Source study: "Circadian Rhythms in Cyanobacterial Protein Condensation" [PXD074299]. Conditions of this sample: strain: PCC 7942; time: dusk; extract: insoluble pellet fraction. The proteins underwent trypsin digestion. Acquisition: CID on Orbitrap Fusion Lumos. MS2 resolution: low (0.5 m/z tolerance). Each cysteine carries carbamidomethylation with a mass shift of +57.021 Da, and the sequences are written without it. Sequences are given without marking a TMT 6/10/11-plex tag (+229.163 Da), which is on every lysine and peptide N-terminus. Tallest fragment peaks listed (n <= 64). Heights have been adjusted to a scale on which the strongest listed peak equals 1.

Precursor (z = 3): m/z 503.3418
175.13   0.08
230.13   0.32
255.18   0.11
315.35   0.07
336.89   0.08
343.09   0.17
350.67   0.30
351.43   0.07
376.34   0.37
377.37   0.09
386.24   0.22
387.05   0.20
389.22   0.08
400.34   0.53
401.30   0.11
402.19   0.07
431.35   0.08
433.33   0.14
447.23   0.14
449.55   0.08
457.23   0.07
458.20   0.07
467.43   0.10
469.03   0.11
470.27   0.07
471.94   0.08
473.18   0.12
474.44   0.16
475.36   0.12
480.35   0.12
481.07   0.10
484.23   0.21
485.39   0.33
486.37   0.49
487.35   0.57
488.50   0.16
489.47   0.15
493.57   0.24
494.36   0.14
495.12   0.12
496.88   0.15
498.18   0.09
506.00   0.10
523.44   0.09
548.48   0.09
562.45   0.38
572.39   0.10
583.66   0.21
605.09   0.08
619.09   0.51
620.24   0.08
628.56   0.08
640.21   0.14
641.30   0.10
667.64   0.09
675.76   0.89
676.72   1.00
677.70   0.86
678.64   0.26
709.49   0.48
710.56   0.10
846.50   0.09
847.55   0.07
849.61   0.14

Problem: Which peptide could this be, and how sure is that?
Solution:
#1 IKVPNILPR, confident, 99%

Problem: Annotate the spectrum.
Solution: y1+ (175.13), y4+ (498.18), y6+ (709.49), y8++ (583.66), b1+ (343.09), b2++ (350.67), b3++ (400.34), b5++ (506.00), b6++ (562.45), b7++ (619.09), b8++ (667.64), y2-NH3+ (255.18), a1+ (315.35), y6+ M+1 (710.56)